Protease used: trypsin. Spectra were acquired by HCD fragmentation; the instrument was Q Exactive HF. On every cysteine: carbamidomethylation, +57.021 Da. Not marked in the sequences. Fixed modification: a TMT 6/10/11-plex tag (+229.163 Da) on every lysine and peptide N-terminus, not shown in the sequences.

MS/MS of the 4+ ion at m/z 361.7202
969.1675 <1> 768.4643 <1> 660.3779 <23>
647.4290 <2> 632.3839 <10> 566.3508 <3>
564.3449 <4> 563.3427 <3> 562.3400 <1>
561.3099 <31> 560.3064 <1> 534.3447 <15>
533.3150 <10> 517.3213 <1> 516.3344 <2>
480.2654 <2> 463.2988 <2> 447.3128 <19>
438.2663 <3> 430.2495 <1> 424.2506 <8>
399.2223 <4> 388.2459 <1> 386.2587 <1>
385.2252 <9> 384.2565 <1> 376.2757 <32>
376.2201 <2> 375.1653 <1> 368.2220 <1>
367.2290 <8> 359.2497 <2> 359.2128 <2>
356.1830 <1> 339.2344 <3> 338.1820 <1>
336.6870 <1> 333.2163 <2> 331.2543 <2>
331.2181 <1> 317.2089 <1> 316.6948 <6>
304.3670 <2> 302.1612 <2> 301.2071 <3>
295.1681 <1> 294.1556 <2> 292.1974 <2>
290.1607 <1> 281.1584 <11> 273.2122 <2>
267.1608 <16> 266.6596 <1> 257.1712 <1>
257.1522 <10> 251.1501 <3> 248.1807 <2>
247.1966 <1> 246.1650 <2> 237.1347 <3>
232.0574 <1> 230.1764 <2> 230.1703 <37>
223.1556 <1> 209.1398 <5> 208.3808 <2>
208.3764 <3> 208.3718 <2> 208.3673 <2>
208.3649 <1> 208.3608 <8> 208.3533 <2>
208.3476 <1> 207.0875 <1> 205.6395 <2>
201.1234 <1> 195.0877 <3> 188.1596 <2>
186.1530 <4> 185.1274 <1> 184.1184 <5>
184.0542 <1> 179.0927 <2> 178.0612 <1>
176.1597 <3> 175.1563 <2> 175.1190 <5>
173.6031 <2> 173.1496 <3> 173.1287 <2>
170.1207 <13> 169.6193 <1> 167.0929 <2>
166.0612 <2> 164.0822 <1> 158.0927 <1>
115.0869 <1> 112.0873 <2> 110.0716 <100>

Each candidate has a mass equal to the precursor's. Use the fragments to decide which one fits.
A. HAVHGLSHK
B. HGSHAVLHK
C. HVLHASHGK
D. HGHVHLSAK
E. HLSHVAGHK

Answer: D (HGHVHLSAK).

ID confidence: very strong
Ions assigned:
- immonium H, 110.0716
- cleaved tag, 230.1703
- y1, 376.2757
- b3, 561.3099
- b4, 660.3779
- y2, 447.3128
- y3, 534.3447
- b3^2+, 281.1584
- a3, 533.3150
- a4, 632.3839
- b1, 367.2290
- b2, 424.2506
- int(HV-CO), 209.1398
- b1^2+, 184.1184
- b5^2+, 399.2223
- int(HV), 237.1347
- a1, 339.2344
- int(GH), 195.0877
- int(HL), 251.1501
- int(LS-CO), 173.1287
- int(GH-CO), 167.0929
- y3-H2O, 516.3344
- int(GHV), 294.1556
- y1-NH3, 359.2497
- y4, 647.4290
- int(HL-CO), 223.1556
- int(LS), 201.1234
- y3-NH3, 517.3213
- int(HLS), 338.1820